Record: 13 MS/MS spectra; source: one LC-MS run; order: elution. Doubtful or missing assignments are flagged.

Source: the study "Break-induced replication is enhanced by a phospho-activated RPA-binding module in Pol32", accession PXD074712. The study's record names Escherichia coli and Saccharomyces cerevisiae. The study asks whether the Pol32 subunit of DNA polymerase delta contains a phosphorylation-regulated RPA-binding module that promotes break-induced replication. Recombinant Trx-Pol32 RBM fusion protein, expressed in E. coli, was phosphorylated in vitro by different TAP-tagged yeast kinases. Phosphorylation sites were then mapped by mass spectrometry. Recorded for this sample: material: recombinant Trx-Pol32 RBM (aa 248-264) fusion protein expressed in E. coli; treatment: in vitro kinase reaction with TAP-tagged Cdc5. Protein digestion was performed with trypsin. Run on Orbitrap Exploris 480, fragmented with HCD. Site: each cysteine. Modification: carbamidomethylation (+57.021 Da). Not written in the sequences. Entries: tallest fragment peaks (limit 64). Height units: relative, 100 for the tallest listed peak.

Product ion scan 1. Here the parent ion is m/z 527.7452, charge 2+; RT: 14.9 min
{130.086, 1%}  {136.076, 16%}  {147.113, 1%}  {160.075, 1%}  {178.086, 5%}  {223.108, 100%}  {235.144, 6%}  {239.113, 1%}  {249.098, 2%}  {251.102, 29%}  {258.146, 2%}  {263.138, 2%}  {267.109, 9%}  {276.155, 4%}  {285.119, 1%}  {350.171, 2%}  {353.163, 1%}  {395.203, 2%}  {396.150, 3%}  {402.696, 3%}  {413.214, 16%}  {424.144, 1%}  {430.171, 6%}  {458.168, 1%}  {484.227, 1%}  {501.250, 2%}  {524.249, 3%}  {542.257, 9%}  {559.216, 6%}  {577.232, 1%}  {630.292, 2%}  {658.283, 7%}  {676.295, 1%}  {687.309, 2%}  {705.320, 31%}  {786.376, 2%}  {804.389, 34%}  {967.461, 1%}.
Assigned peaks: 147.113 = y1+ +K, 276.155 = y2+ +E, 413.214 = y3+ +H, 542.257 = y4+ +E, 705.320 = y5+ +Y, 353.163 = y5++, 804.389 = y6+ +V, 402.696 = y6++, 484.227 = y7++ +Y, 251.102 = b2+ +SY, 350.171 = b3+ +V, 130.086 = y1-NH3+, 258.146 = y2-H2O+, 395.203 = y3-H2O+, 524.249 = y4-H2O+, 687.309 = y5-H2O+, 786.376 = y6-H2O+, 223.108 = a2+, 235.144 = YV-CO internal, 239.113 = EH-CO internal, 249.098 = EH-H2O internal, 263.138 = YV internal, 267.109 = EH internal, 396.150 = EHE internal, 430.171 = YEH internal, 559.216 = YEHE internal, 136.076 = imm Y
Possible peptides:
  SYVYEHEK [very high, 99%]
Elemental formula: C48H67N11O16
Measured neutral mass: 1053.476 Da

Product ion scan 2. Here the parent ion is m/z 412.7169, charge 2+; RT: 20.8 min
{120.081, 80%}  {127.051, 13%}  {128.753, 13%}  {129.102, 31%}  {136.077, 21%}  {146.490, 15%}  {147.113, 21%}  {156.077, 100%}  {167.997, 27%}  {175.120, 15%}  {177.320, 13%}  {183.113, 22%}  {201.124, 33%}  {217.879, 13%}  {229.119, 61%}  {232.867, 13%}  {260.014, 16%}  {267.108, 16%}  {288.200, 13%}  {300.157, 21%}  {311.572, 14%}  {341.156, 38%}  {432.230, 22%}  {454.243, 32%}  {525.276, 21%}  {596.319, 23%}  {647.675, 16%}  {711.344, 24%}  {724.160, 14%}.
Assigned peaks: 156.077 = y1+ +H, 341.156 = y3+ +GQ, 454.243 = y4+ +L, 525.276 = y5+ +A, 596.319 = y6+ +A, 711.344 = y7+ +D, 229.119 = b2+ +LD, 300.157 = b3+ +A, 267.108 = y2-NH3+, 201.124 = a2+
Possible peptides:
  LDAALGQH [very high, 99%]
Elemental formula: C35H57N11O12
Measured neutral mass: 823.419 Da

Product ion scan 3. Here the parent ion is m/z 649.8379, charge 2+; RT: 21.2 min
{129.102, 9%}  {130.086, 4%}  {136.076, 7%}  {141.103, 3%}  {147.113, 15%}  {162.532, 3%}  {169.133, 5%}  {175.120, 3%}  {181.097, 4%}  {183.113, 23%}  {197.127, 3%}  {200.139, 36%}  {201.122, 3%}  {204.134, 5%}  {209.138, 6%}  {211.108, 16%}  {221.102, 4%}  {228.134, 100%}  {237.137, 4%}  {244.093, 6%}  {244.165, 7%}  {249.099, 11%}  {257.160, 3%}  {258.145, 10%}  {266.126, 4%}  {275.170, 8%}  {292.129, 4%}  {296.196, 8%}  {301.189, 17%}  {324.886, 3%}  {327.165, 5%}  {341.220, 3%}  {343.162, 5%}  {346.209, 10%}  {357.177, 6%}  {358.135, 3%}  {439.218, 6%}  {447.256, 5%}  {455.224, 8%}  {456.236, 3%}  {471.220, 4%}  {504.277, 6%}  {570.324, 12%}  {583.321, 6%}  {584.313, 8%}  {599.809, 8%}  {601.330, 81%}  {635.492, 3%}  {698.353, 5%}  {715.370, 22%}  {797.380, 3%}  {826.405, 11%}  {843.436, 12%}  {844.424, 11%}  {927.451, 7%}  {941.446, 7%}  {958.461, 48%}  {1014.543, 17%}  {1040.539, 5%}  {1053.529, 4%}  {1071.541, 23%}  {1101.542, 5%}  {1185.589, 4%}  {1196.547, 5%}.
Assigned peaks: 147.113 = y1+ +K, 244.165 = y2+ +P, 601.330 = y6+, 715.370 = y7+ +N, 843.436 = y8+ +Q, 958.461 = y9+ +D, 1071.541 = y10+ +I, 1185.589 = y11+ +N, 228.134 = b2+ +LN, 341.220 = b3+ +I, 456.236 = b4+ +D, 584.313 = b5+ +Q, 698.353 = b6+ +N, 826.405 = b7+ +Q, 129.102 = y1-H2O+, 130.086 = y1-NH3+, 583.321 = y6-H2O+, 941.446 = y9-NH3+, 471.220 = y9-NH3++, 1053.529 = y10-H2O+, 211.108 = b2-NH3+, 439.218 = b4-NH3+, 200.139 = a2+, 244.093 = DQ internal, 327.165 = GTAP internal, 343.162 = NID internal, 357.177 = IDQ internal, 358.135 = DQN internal
Possible peptides:
  LNIDQNQGTAPK [moderate, 75%]
  anything else [very low, 25%]
Measured neutral mass: 1297.661 Da

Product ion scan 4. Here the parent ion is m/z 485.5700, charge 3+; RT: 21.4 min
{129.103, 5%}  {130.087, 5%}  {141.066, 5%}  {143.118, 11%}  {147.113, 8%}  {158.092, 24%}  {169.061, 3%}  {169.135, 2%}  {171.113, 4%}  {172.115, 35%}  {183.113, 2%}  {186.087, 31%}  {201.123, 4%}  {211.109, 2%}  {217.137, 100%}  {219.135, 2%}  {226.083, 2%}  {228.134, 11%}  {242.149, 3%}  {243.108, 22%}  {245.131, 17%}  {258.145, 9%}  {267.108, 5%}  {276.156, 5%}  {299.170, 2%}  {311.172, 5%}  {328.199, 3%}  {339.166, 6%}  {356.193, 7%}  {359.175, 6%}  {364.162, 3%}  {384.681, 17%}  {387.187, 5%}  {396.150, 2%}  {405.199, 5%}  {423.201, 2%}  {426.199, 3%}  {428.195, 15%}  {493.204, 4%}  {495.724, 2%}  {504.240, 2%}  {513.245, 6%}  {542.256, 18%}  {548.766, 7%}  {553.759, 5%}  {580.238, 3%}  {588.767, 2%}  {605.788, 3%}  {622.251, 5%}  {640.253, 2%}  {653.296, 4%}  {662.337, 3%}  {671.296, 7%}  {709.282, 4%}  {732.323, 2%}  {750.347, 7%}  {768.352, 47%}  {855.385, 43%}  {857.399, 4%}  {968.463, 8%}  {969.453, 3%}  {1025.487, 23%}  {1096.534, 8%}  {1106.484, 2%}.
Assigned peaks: 147.113 = y1+ +K, 276.156 = y2+ +E, 405.199 = y3+ +E, 542.256 = y4+ +H, 671.296 = y5+ +E, 768.352 = y6+ +P, 384.681 = y6++, 855.385 = y7+ +S, 428.195 = y7++, 968.463 = y8+ +L, 1025.487 = y9+ +G, 513.245 = y9++, 1096.534 = y10+ +A, 548.766 = y10++, 605.788 = y11++ +N, 662.337 = y12++ +L, 245.131 = b2+ +ML, 359.175 = b3+ +N, 129.103 = y1-H2O+, 130.087 = y1-NH3+, 258.145 = y2-H2O+, 387.187 = y3-H2O+, 653.296 = y5-H2O+, 750.347 = y6-H2O+, 504.240 = y9-H2O++, 217.137 = a2+, 143.118 = GL-CO internal, 158.092 = NA-CO internal, 171.113 = GL internal, 183.113 = LS-H2O internal, 186.087 = NA internal, 201.123 = LS internal, 228.134 = LN internal, 242.149 = AGL internal, 243.108 = NAG internal, 267.108 = EH internal, 299.170 = LNA internal, 356.193 = LNAG internal, 364.162 = PEH internal, 396.150 = EHE internal, 493.204 = PEHE internal
Possible peptides:
  MLNAGLSPEHEEK [very high, 99%]
Elemental formula: C61H99N17O22S
Measured neutral mass: 1453.688 Da

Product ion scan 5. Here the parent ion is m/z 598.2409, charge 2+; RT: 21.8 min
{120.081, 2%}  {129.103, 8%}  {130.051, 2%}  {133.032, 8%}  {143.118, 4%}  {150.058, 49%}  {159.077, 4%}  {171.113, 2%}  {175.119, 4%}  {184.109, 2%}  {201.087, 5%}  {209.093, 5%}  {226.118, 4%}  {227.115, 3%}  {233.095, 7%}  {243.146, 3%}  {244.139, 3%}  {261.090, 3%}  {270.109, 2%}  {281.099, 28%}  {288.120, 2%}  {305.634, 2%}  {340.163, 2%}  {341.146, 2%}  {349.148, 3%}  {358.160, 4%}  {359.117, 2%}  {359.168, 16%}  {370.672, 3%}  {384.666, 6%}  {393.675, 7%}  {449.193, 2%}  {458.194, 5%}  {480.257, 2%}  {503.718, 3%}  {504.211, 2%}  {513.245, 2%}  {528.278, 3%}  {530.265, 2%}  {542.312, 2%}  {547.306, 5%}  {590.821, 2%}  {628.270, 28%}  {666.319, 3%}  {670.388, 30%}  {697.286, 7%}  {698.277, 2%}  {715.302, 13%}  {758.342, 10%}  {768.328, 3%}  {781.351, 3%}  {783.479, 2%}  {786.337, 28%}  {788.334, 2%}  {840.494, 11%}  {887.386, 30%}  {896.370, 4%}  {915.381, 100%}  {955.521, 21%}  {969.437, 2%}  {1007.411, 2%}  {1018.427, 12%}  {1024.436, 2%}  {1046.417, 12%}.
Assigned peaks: 150.058 = y1+ +M, 281.099 = y2+ +M, 244.139 = b2+ +SR, 359.168 = b3+ +D, 513.245 = b5+ +PG, 628.270 = b6+ +D, 715.302 = b7+ +S, 786.337 = b8+ +A, 393.675 = b8++, 915.381 = b9+ +E, 458.194 = b9++, 1046.417 = b10+ +M, 227.115 = b2-NH3+, 305.634 = b6-H2O++, 697.286 = b7-H2O+, 698.277 = b7-NH3+, 349.148 = b7-H2O++, 768.328 = b8-H2O+, 384.666 = b8-H2O++, 449.193 = b9-H2O++, 758.342 = a8+, 887.386 = a9+, 1018.427 = a10+, 159.077 = SA internal, 201.087 = AE internal, 233.095 = EM-CO internal, 261.090 = EM internal, 270.109 = DPG internal, 288.120 = SAE internal
Possible peptides:
  SRDPGDSAEMM [very high, 99%]
Elemental formula: C45H74N14O20S2
Measured neutral mass: 1194.467 Da

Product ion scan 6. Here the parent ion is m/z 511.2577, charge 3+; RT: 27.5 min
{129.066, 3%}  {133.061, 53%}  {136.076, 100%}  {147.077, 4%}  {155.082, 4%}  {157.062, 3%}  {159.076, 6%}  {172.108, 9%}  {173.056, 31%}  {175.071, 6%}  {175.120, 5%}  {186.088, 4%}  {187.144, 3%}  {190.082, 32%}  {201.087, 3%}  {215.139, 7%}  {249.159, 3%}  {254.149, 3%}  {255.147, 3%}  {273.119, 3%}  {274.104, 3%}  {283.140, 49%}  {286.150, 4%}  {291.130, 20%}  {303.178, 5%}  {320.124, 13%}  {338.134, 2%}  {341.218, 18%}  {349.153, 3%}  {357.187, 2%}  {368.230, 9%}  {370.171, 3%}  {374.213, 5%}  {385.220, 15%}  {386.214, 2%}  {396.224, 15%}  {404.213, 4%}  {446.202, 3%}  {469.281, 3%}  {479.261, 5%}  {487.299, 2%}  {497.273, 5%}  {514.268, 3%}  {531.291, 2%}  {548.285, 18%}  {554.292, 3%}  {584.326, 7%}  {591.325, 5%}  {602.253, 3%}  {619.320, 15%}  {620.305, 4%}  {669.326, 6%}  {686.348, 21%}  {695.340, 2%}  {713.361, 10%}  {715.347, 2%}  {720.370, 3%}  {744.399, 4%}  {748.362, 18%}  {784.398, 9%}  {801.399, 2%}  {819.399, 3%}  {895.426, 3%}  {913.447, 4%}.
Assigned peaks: 175.120 = y1+ +R, 303.178 = y2+ +Q, 374.213 = y3+ +A, 487.299 = y4+ +L, 584.326 = y5+ +N[Ammonia-loss], 713.361 = y6+ +E, 357.187 = y6++, 784.398 = y7+ +A, 913.447 = y8+ +E, 385.220 = b3+ +RID, 548.285 = b4+ +Y, 619.320 = b5+ +A, 748.362 = b6+ +E, 819.399 = b7+ +A, 286.150 = y2-NH3+, 695.340 = y6-H2O+, 895.426 = y8-H2O+, 801.399 = b7-H2O+, 591.325 = a5+, 720.370 = a6+, 136.076 = imm Y
Possible peptides:
  RIDYAEAEN[Ammonia-loss]LAQR [low, 40%]
  anything else [low, 60%]
Measured neutral mass: 1530.751 Da

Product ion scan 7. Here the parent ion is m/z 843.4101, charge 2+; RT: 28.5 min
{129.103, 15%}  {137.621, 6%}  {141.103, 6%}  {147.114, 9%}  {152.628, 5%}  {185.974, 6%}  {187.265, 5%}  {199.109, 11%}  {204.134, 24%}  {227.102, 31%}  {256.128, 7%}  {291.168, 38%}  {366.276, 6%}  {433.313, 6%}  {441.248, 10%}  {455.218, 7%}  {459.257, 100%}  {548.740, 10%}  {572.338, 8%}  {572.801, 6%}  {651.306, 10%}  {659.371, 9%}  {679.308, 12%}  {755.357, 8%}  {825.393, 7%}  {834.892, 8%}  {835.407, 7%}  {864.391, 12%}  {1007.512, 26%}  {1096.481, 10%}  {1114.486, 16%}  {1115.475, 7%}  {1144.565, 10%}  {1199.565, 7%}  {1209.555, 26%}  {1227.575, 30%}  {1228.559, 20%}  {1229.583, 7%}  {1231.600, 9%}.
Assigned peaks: 147.114 = y1+ +K, 204.134 = y2+ +G, 291.168 = y3+ +S, 459.257 = y5+ +PA, 572.338 = y6+ +L, 659.371 = y7+ +S, 1007.512 = y10+ +GQY, 1144.565 = y11+ +H, 572.801 = y11++, 1231.600 = y12+ +S, 227.102 = b2+ +PE, 455.218 = b4+ +LD, 679.308 = b6+ +SH, 864.391 = b8+ +GQ, 1114.486 = b10+ +YS, 1227.575 = b11+ +L, 129.103 = y1-H2O+, 441.248 = y5-H2O+, 1096.481 = b10-H2O+, 548.740 = b10-H2O++, 1209.555 = b11-H2O+, 199.109 = a2+, 1199.565 = a11+, 834.892 = precursor-NH3++, 256.128 = PAS internal
Possible peptides:
  PELDSHGQYSLPASGK [very high, 99%]
Elemental formula: C73H112N20O26
Measured neutral mass: 1684.806 Da

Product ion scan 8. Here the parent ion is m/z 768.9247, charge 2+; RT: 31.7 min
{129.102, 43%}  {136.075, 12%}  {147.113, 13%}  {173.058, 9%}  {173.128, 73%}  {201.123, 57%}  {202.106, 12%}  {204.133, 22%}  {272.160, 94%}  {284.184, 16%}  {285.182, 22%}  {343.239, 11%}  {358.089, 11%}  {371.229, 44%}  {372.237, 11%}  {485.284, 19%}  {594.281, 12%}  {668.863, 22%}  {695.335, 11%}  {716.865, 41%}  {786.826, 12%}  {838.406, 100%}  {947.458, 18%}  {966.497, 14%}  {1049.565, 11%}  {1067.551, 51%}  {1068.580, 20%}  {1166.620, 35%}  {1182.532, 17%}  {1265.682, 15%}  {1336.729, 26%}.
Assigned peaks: 147.113 = y1+ +K, 204.133 = y2+ +G, 594.281 = y5+ +NFE, 838.406 = y7+ +PF, 966.497 = y8+ +K, 1067.551 = y9+ +T, 1166.620 = y10+ +V, 1265.682 = y11+ +V, 1336.729 = y12+ +A, 668.863 = y12++, 201.123 = b2+ +TV, 272.160 = b3+ +A, 371.229 = b4+ +V, 129.102 = y1-H2O+, 173.128 = a2+
Possible peptides:
  TVAVVTKPFNFEGK [very high, 99%]
Elemental formula: C72H113N17O20
Measured neutral mass: 1535.835 Da

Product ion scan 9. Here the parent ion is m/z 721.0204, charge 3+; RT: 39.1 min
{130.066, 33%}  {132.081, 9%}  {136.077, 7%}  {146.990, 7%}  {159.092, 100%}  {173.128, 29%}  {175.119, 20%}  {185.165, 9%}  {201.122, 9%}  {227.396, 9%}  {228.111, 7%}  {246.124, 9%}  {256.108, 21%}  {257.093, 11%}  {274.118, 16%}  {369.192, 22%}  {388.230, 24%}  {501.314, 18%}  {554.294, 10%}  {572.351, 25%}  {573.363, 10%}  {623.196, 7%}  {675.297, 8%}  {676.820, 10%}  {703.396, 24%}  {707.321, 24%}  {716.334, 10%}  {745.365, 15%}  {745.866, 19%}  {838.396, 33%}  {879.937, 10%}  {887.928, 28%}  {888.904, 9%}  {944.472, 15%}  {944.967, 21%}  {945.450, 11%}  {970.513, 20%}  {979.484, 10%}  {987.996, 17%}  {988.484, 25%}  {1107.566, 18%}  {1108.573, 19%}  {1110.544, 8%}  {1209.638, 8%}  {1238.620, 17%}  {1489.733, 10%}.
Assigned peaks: 175.119 = y1+ +R, 388.230 = y4+ +AAA, 501.314 = y5+ +I, 572.351 = y6+ +A, 703.396 = y7+ +M, 970.513 = y10+ +N[Ammonia-loss]GL, 1107.566 = y11+ +H, 554.294 = y11++, 1238.620 = y12+ +M, 676.820 = y13++ +N, 1489.733 = y14+ +H, 745.365 = y14++, 838.396 = y16++ +GE, 887.928 = y17++ +V, 944.472 = y18++ +L, 987.996 = y19++ +S, 274.118 = b2+ +WS, 979.484 = y19-NH3++, 256.108 = b2-H2O+, 369.192 = b3-H2O+, 246.124 = a2+, 173.128 = SL-CO internal, 201.122 = SL internal, 159.092 = imm W, 745.866 = y14++ M+1, 944.967 = y18++ M+1, 1108.573 = y11+ M+1
Possible peptides:
  WSLVGEHNMHN[Ammonia-loss]GLMAIAAAR [moderate, 70%]
  anything else [very low, 30%]
Measured neutral mass: 2160.039 Da

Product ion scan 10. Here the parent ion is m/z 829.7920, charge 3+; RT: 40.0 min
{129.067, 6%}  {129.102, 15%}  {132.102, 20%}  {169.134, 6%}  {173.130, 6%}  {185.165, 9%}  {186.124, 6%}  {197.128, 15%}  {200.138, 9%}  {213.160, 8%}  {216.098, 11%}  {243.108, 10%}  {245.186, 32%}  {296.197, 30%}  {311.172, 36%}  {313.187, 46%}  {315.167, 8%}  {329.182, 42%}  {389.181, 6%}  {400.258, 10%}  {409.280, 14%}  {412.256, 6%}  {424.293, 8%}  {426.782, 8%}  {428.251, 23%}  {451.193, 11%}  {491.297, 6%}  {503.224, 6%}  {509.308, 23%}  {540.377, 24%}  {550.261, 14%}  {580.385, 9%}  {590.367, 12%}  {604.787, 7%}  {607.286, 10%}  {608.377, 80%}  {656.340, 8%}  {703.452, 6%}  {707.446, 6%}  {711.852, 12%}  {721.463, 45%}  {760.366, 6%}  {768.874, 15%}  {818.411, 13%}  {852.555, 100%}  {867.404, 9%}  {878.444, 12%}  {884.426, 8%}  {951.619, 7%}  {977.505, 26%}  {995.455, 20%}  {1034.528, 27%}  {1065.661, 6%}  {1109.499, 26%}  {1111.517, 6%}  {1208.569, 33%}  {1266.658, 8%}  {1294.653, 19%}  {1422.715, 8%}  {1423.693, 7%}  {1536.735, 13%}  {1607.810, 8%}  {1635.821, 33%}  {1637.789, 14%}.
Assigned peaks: 132.102 = y1+ +L, 245.186 = y2+ +I, 540.377 = y5+ +PVV, 852.555 = y8+ +PSK, 426.782 = y8++, 951.619 = y9+ +V, 1065.661 = y10+ +N, 329.182 = b3+ +ISQ, 428.251 = b4+ +V, 878.444 = b8+, 977.505 = b9+ +V, 1034.528 = b10+ +G, 1294.653 = b12+ +PY, 1422.715 = b13+ +Q, 711.852 = b13++, 1536.735 = b14+ +N, 768.874 = b14++, 1635.821 = b15+ +V, 818.411 = b15++, 311.172 = b3-H2O+, 760.366 = b14-NH3++, 173.130 = a2+, 400.258 = a4+, 1607.810 = a15+, 169.134 = VP-CO internal, 185.165 = VI-CO internal, 197.128 = VP internal, 213.160 = VI internal, 216.098 = SQ internal, 243.108 = QN internal, 296.197 = PVV internal, 313.187 = PSK internal, 315.167 = SQV internal, 389.181 = PYQ internal, 409.280 = PVVI internal, 412.256 = VPSK internal, 424.293 = KPVV internal, 451.193 = PTHD internal, 503.224 = PYQN internal, 509.308 = PSKPV internal, 550.261 = PTHDV internal, 607.286 = PTHDVG internal, 608.377 = PSKPVV internal
Possible peptides:
  ISQVPTHDVGPYQNVPSKPVVIL [very high, 99%]
Elemental formula: C114H183N29O33
Measured neutral mass: 2486.354 Da

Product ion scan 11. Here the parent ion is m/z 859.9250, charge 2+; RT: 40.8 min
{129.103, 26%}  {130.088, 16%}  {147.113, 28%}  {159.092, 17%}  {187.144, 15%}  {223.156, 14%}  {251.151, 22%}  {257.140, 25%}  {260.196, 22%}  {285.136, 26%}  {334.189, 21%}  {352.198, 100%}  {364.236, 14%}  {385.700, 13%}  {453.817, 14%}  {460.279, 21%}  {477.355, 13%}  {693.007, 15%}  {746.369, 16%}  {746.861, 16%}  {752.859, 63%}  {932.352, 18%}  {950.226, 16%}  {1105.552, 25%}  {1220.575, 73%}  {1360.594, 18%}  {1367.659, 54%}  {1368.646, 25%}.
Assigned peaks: 147.113 = y1+ +K, 260.196 = y2+ +L, 460.279 = y4+ +EA, 1105.552 = y10+, 1220.575 = y11+ +N[Deamidated], 1367.659 = y12+ +F, 752.859 = y13++ +H, 352.198 = b3+ +TLH, 129.103 = y1-H2O+, 130.088 = y1-NH3+, 334.189 = b3-H2O+, 187.144 = a2+, 223.156 = LH-CO internal, 251.151 = LH internal, 257.140 = HF-CO internal, 285.136 = HF internal
Possible peptides:
  TLHFN[Deamidated]GEQSMIEALK [very high, 98%]
Elemental formula: C75H119N19O25S
Measured neutral mass: 1717.835 Da

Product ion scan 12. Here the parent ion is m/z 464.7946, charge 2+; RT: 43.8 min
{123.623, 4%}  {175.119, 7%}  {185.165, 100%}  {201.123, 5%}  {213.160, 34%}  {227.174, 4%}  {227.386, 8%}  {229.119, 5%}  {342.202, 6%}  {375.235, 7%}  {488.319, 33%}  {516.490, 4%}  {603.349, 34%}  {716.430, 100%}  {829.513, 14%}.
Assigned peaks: 175.119 = y1+ +R, 375.235 = y3+ +LS, 488.319 = y4+ +I, 603.349 = y5+ +D, 716.430 = y6+ +L, 829.513 = y7+ +I, 213.160 = b2+ +VI, 185.165 = a2+, 201.123 = LS internal, 227.174 = IL internal, 229.119 = LD internal, 342.202 = ILD internal
Possible peptides:
  VILDILSR [very high, 99%]
Elemental formula: C42H77N11O12
Measured neutral mass: 927.575 Da

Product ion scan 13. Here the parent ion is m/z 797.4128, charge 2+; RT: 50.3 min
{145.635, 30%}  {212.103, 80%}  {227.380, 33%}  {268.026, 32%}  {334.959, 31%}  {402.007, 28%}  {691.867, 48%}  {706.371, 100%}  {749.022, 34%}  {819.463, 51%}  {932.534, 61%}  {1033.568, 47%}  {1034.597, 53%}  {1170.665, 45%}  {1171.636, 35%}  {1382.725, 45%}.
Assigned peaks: 706.371 = y6+, 819.463 = y7+ +L, 932.534 = y8+ +L, 1033.568 = y9+ +T, 1170.665 = y10+ +H, 1382.725 = y12+ +PD, 691.867 = y12++, 212.103 = b2+ +PN
Possible peptides:
  PNPDHTLLPGMFVR [high, 90%]
Elemental formula: C72H112N20O19S
Measured neutral mass: 1592.811 Da